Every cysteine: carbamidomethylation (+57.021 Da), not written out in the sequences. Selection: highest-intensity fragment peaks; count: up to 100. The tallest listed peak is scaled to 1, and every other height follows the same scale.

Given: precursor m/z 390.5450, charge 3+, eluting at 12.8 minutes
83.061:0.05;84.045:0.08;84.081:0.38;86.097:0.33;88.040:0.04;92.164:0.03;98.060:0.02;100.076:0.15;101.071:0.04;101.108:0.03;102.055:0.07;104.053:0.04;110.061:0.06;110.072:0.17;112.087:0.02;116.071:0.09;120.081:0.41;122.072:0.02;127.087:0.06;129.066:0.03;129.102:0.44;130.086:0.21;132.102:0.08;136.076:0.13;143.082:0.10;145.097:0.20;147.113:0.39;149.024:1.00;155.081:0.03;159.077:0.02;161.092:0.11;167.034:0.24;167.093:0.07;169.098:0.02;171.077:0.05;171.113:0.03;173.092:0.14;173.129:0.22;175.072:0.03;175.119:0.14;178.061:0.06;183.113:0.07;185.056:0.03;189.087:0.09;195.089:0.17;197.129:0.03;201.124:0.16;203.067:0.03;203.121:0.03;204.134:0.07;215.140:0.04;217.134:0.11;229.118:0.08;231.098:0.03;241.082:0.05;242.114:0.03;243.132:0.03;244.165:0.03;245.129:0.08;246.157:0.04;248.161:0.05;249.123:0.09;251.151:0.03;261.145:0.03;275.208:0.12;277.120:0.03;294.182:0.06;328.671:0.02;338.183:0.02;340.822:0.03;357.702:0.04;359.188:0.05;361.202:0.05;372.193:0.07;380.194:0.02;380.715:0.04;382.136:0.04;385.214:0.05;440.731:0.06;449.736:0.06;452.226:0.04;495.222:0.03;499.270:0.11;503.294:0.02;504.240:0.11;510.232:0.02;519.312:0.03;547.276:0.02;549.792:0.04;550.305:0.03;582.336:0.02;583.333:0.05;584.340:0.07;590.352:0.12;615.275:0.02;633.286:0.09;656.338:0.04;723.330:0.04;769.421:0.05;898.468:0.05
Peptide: ATVELHEDKK (prob. 99%)
Mods: none
Intensity explained: 36%
Protein's organism: Mus musculus
Precursor neutral mass: 1168.613 Da
Identified fragments: 129.102 = y1-H2O, 147.113 = y1, 84.081 = imm(K-NH3), 86.097 = imm(L/I), 130.086 = y1-NH3, 145.097 = a2, 110.072 = imm(H), 173.092 = b2, 275.208 = y2, 499.270 = y8^2, 84.045 = imm(E-H2O), 102.055 = imm(E), 440.731 = y7-H2O^2, 449.736 = y7^2, 769.421 = y6, 898.468 = y7, 385.214 = y6^2, 382.136 = int(HED), 549.792 = y9^2, 656.338 = y5, 88.040 = imm(D), 495.222 = int(LHED), 101.108 = imm(K), 155.081 = b2-H2O, 244.165 = a3, 380.194 = int(ELH), 328.671 = y5^2, 510.232 = int(HEDK)

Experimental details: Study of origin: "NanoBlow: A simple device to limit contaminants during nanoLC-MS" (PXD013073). Sample from Mus musculus. The study tests a simple gas-curtain device (NanoBlow) that keeps contaminant ions out of the mass spectrometer inlet during nanoLC-MS. A mouse brain tryptic digest was injected repeatedly at two peptide loads to follow contaminant build-up and peptide identifications over many injections. Whole mouse brain lysed in SDC, reduced/alkylated, trypsin digested, HLB-SPE cleanup; Easy-nLC 1000 with 7 cm C18-AQ column, 12 or 120 min gradients, Q Exactive positive mode, top-15 DDA HCD. Sample conditions: material: brain tryptic digest; dose: 100 ng peptide injected. The sample was digested using trypsin. Run on Q Exactive, fragmented with HCD.